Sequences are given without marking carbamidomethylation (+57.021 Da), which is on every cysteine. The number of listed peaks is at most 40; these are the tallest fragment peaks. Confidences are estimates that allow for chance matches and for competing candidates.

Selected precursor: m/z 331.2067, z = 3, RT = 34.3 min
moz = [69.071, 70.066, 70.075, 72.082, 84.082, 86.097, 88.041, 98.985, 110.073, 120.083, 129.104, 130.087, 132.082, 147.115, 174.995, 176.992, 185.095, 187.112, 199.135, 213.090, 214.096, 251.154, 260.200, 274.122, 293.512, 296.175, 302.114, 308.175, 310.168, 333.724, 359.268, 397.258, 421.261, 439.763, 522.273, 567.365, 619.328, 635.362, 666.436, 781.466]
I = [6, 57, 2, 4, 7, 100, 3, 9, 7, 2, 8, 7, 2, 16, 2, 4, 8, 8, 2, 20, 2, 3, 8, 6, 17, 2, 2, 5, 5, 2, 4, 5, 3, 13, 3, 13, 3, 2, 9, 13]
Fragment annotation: 147.12 [y1], 260.20 [y2], 397.26 [y3], 199.14 [y3^2], 567.37 [y5], 666.44 [y6], 333.72 [y6^2], 781.47 [y7], 439.76 [y8^2], 293.51 [y8^3], 129.10 [y1-H2O], 130.09 [y1-NH3], 185.10 [int PD-CO], 213.09 [int PD], 251.15 [int LH], 308.18 [int GLH], 421.26 [int GLHL], 619.33 [int PDVGLH], 70.07 [immonium P], 72.08 [immonium V], 84.08 [immonium K-NH3], 86.10 [immonium L/I], 88.04 [immonium D], 110.07 [immonium H], 214.10 [int PD+i]
Likeliest peptide: IPDVGLHLK
Assignment confidence: 0.99
Monoisotopic mass: 990.5862 Da
Backbone bonds with an ion: 7 of 8
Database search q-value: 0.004
Taxon: Homo sapiens
Precursor neutral mass: 990.598 Da
Order taken from the database: G5-L6

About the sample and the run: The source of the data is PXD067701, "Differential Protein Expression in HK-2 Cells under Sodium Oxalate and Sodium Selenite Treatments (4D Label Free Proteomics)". The specimen is from Homo sapiens. Conditions of this sample: strain: HK-2; material: cells; treatment: sodium oxalate. The proteins were cleaved with trypsin. MS2 spectra: HCD, acquired on Q Exactive.